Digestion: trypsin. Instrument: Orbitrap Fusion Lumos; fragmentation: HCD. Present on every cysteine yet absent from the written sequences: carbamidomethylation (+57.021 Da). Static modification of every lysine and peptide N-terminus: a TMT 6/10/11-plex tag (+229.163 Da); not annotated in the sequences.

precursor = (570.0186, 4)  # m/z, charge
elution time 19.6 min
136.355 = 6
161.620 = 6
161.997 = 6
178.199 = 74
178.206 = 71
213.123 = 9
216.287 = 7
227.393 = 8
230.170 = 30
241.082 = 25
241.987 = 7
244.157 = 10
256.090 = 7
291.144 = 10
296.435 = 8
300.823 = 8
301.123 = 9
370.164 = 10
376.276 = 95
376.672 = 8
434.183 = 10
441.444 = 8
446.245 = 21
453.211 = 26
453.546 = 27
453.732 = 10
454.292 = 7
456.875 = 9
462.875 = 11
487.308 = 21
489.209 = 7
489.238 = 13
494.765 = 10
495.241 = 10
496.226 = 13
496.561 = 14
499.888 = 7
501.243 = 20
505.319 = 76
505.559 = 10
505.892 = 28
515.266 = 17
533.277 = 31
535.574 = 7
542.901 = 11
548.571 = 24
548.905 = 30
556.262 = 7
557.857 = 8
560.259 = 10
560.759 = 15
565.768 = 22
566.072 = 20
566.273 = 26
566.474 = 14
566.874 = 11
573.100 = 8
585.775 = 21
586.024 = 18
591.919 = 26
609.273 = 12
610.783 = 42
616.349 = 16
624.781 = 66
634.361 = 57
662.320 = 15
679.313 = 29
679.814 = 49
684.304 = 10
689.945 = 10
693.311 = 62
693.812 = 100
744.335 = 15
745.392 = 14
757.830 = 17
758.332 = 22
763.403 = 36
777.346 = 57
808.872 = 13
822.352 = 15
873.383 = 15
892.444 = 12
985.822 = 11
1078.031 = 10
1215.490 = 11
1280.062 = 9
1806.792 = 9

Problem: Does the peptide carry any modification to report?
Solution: No, none.

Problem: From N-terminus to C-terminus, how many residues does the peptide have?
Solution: 15 residues long.

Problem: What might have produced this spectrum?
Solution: SESEDGEREHEEEEK 99%

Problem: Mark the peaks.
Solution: 376.276: y1+, 505.319: y2+, 634.361: y3+, 763.403: y4+, 892.444: y5+, 446.245: b2+, 533.277: b3+, 662.320: b4+, 777.346: b5+, 560.259: b8++, 624.781: b9++, 693.311: b10++, 757.830: b11++, 505.559: b11+++, 822.352: b12++, 548.571: b12+++, 487.308: y2-H2O+, 244.157: y2-H2O++, 616.349: y3-H2O+, 745.392: y4-H2O+, 684.304: b10-H2O++, 230.170: tag ion, 548.905: b12+++ 13C, 693.812: b10++ 13C, 758.332: b11++ 13C